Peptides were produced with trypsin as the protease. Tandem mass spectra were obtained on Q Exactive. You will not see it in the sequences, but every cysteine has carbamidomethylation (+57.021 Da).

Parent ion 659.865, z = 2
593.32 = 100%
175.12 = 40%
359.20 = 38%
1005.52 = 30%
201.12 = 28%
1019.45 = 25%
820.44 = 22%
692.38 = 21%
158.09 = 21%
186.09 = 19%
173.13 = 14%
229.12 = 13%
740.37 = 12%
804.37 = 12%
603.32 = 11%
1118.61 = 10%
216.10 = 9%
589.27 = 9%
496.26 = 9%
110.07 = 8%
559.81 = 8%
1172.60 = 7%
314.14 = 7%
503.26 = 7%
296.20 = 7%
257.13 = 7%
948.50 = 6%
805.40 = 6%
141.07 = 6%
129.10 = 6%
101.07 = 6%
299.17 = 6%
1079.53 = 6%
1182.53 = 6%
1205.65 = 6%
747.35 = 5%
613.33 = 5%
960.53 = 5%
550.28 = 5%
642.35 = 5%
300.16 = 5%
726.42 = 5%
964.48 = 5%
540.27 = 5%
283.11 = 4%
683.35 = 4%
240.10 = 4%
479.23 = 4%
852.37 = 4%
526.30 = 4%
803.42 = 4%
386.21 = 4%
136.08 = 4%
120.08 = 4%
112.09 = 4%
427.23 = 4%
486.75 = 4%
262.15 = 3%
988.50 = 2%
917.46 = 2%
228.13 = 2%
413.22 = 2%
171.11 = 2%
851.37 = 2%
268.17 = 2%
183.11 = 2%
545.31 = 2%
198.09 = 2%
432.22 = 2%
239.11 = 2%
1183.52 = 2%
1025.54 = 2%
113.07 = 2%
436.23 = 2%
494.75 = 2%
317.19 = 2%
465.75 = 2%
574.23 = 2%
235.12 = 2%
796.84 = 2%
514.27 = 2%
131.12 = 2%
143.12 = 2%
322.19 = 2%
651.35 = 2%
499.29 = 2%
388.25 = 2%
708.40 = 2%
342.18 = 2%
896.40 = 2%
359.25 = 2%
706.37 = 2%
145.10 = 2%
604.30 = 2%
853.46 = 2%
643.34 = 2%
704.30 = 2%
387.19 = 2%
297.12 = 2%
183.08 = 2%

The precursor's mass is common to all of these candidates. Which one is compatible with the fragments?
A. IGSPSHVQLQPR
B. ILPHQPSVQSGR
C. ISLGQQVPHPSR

Choice C (ISLGQQVPHPSR). b and y ions matched to peaks: 4 for A, 3 for B and 18 for C.

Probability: 0.99
Fragment matches:
175.12 → y1
262.15 → y2
359.20 → y3
496.26 → y4
593.32 → y5
692.38 → y6
820.44 → y7
948.50 → y8
1005.52 → y9
503.26 → y9++
1118.61 → y10
559.81 → y10++
1205.65 → y11
603.32 → y11++
201.12 → b2
499.29 → b5
726.42 → b7
960.53 → b9
158.09 → y1-NH3
342.18 → y3-NH3
803.42 → y7-NH3
465.75 → y8-H2O++
988.50 → y9-NH3
494.75 → y9-NH3++
183.11 → b2-H2O
296.20 → b3-H2O
708.40 → b7-H2O
173.13 → a2
651.35 → prec-NH3++
143.12 → internal-LG-CO
171.11 → internal-LG
186.09 → internal-GQ
228.13 → internal-QV
235.12 → internal-PH
257.13 → internal-QQ
299.17 → internal-LGQ
314.14 → internal-GQQ
386.21 → internal-SLGQ
413.22 → internal-GQQV
427.23 → internal-LGQQ
101.07 → imm. Q
110.07 → imm. H
112.09 → imm. R-NH3